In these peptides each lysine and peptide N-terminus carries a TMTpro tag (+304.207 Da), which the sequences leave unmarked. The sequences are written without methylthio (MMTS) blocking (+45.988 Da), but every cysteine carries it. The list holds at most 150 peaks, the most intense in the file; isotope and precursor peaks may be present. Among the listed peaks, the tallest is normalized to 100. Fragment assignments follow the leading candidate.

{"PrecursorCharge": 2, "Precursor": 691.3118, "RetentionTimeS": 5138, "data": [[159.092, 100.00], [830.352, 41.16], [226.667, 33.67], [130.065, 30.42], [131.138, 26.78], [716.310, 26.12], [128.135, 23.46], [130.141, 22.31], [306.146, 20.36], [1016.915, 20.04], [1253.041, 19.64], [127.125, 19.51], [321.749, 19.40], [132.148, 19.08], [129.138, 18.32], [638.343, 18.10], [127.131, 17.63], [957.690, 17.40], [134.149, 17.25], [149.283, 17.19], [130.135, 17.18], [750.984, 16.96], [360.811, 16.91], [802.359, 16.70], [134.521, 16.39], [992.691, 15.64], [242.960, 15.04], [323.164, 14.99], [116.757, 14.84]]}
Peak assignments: 716.310 (b3 +FCD), 830.352 (b4 +N), 802.359 (a4), 159.092 (imm. W), 127.125 (tag reporter), 127.131 (tag reporter), 128.135 (tag reporter), 129.138 (tag reporter), 130.135 (tag reporter), 130.141 (tag reporter), 131.138 (tag reporter), 132.148 (tag reporter), 134.149 (tag reporter)
Match: FCDNVWTF [0.25]
Measured neutral mass: 1380.609 Da

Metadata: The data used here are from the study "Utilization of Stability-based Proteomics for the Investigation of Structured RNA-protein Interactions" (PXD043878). Species sampled: Homo sapiens. The digestion used trypsin. The peptide ions were fragmented by HCD; the mass spectrometer was Orbitrap Exploris 480.